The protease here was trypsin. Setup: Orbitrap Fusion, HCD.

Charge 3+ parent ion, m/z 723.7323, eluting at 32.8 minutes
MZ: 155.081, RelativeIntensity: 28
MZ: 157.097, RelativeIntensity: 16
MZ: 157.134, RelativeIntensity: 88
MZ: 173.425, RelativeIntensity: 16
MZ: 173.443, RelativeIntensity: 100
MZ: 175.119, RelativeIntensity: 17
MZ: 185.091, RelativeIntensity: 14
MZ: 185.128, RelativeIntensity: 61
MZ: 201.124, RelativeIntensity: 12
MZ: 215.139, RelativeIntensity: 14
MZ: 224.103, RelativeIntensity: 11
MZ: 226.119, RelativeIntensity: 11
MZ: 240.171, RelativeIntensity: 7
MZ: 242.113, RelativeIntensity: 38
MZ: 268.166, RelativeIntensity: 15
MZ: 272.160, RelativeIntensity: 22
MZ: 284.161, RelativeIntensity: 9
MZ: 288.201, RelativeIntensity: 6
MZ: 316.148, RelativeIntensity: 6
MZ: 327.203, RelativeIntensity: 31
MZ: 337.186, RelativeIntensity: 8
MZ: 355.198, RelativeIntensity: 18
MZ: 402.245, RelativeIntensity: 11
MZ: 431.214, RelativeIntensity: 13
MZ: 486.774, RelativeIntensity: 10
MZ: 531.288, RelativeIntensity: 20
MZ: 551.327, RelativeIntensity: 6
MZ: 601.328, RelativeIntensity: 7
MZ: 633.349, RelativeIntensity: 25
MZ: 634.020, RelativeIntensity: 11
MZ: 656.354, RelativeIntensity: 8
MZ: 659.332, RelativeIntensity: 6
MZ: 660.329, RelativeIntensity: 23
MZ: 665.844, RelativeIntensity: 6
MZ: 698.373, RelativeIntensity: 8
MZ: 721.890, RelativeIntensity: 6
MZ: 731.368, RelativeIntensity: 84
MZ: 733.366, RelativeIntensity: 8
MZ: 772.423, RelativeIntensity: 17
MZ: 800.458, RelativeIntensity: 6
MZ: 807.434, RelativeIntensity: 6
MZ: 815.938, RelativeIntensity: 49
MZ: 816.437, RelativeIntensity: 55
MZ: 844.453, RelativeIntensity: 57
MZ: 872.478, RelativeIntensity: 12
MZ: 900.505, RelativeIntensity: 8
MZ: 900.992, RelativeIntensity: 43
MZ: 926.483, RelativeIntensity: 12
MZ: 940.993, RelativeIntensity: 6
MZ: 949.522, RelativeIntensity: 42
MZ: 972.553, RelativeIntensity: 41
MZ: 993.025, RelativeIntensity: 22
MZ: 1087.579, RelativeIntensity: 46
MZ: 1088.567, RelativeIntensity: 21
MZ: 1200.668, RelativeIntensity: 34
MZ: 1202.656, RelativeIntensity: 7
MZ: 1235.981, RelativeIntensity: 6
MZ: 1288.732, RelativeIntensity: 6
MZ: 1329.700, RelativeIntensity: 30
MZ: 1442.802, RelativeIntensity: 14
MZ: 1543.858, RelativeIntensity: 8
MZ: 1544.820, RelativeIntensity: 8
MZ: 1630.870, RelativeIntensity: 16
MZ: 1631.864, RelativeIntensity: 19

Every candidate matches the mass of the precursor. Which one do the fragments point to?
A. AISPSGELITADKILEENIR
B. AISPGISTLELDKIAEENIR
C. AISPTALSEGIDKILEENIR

Answer B: AISPGISTLELDKIAEENIR. Match counts for b and y ions: 11 for A, 24 for B and 10 for C.

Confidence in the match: very strong, 99%
Identified fragments:
175.119,y1
288.201,y2
402.245,y3
531.288,y4
660.329,y5
731.368,y6
844.453,y7
972.553,y8
486.774,y8^2+
1087.579,y9
1200.668,y10
1329.700,y11
1442.802,y12
721.890,y12^2+
1543.858,y13
772.423,y13^2+
1630.870,y14
815.938,y14^2+
872.478,y15^2+
900.992,y16^2+
949.522,y17^2+
633.349,y17^3+
993.025,y18^2+
185.128,b2
272.160,b3
656.354,y11-H2O^2+
807.434,y14-NH3^2+
940.993,y17-NH3^2+
157.134,a2
155.081,int PG
157.097,int SP-CO
185.091,int SP
201.124,int IS
215.139,int TL
224.103,int SPG-H2O
242.113,int SPG
268.166,int PGI
355.198,int ISPG
431.214,int STLE
816.437,y14^2+ 13C
1631.864,y14 13C